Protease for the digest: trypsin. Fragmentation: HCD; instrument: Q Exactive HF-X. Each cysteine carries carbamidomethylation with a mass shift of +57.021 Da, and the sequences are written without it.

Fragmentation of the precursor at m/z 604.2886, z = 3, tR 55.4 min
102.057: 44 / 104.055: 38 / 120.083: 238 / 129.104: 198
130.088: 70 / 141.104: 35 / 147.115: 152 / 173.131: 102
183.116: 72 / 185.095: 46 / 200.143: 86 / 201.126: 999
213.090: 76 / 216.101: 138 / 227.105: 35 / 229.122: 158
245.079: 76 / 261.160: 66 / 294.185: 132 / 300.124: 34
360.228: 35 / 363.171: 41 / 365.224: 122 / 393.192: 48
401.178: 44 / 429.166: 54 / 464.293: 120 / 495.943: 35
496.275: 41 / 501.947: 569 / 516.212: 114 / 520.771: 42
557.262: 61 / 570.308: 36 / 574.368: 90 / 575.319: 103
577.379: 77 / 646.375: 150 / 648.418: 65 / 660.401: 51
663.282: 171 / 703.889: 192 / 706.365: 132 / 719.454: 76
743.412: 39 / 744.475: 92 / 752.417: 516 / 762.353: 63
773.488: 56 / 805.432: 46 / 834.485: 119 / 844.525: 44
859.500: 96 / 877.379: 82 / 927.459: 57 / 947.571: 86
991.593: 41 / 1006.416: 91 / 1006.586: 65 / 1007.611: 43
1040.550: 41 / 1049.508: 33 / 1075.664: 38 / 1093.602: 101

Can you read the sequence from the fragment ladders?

Neutral mass 1809.844 Da (precursor m/z 604.2886, 3+).

Take water plus a proton (19.018) as the start and read the y series from the C-terminus:
y1 147.115: +128.097 = K
y2 261.160: +114.045 = N
y3 360.228: +99.068 = V
y5 575.319: +215.091 = a gap that could be N + T, or Q + S
y6 706.365: +131.046 = M
y7 805.432: +99.067 = V
y9 1049.508: +244.076 = a gap that could be D + E, or M(+15.99) + P
MH+ exceeds the last y ion by 761.34, corresponding to unidentified residues

Stepping through the b ions from the N-terminus, beginning from a proton (1.007):
b? 401.178: +400.171 = unidentified residues
b? 516.212: +115.034 = possibly D
b? 663.282: +147.070 = F
b? 762.353: +99.071 = V
b? 877.379: +115.026 = D
b? 1006.416: +129.037 = E

These steps get as far as <gap 400.171><gap 115.034>FVDEVM<gap 215.091>VNK, leaving the gaps open.

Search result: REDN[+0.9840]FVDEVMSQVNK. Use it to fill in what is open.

400.171 Da is RED, whose residues add up to 400.171.
115.034 Da is N[+0.9840], whose residues add up to 115.027.
215.091 Da is SQ, whose residues add up to 215.091.
Calculated mass 1809.820 Da; observed 1809.844 Da.

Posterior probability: 98%
Matched peaks: 147.12 is y1; 261.16 is y2; 360.23 is y3; 575.32 is y5; 706.37 is y6; 805.43 is y7; 1049.51 is y9; 401.18 is b3; 516.21 is b4; 663.28 is b5; 762.35 is b6; 877.38 is b7; 1006.42 is b8; 129.10 is y1-H2O; 130.09 is y1-NH3; 102.06 is imm. E; 104.06 is imm. M; 120.08 is imm. F